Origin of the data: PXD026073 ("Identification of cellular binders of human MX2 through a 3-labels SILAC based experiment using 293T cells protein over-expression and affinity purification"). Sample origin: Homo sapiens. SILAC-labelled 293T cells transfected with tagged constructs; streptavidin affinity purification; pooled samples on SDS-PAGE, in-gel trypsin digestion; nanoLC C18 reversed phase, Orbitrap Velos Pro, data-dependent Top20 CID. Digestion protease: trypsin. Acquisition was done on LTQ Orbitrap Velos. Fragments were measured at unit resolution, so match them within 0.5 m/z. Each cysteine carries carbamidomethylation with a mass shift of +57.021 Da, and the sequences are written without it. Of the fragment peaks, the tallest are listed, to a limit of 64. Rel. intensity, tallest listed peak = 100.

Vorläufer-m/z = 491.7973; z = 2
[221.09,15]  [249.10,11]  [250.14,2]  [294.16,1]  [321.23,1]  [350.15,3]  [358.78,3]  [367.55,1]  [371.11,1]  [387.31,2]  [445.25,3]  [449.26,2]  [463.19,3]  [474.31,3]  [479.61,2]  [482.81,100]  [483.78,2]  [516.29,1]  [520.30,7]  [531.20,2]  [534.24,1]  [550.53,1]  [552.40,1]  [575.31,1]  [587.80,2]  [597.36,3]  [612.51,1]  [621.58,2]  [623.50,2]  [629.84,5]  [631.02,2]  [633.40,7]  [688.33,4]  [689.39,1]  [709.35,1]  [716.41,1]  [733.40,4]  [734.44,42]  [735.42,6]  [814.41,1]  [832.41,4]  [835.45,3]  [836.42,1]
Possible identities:
1. TFTLAQAVK(+4) (high, 99%)
Modified residues: a SILAC label on K9 | Chemical formula: C45H71[2H]4N11O13 | Monoisotopic mass: 981.5797 Da | Matched intensity: 79% | Bond coverage: 6 of 8 | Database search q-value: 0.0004 | Taxon: Homo sapiens | Precursor neutral mass: 981.580 Da | Residues whose order the peaks leave open: T1-F2, Q6-A7
Peak labels: 449.26 (y4); 520.30 (y5); 633.40 (y6); 734.44 (y7); 249.10 (b2); 350.15 (b3); 463.19 (b4); 733.40 (b7); 832.41 (b8); 445.25 (b4-H2O); 221.09 (a2); 482.81 (parent-H2O 2+); 735.42 (y7 isotope)